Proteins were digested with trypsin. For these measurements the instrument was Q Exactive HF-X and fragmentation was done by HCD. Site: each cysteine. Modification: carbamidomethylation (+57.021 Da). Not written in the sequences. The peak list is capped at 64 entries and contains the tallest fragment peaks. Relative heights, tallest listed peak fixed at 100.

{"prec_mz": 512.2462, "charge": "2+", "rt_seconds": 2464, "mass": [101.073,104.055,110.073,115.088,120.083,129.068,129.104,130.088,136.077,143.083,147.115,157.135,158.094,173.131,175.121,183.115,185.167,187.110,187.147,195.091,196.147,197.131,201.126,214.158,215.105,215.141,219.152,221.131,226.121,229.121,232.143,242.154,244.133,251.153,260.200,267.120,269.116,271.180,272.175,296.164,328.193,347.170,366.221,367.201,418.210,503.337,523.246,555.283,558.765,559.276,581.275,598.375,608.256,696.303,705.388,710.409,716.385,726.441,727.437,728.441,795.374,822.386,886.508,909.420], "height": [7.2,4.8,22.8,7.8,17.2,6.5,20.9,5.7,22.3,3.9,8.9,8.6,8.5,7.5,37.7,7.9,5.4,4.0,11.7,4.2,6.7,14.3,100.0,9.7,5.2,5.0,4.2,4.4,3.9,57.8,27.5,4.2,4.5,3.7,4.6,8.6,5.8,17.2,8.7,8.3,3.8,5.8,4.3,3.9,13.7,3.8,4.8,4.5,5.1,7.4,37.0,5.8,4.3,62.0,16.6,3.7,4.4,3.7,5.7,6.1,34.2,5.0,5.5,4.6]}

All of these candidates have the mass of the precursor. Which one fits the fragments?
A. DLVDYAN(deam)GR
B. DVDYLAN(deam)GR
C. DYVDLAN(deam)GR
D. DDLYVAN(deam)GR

Answer: A

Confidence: high
Fragment matches: imm Y at 136.077, y1-NH3 at 158.094, y1 at 175.121, int VD-CO at 187.110, a2 at 201.126, int VD at 215.105, b2 at 229.121, y2 at 232.143, b3 at 328.193, y3 at 347.170, y4 at 418.210, y5 at 581.275, y6 at 696.303, y7 at 795.374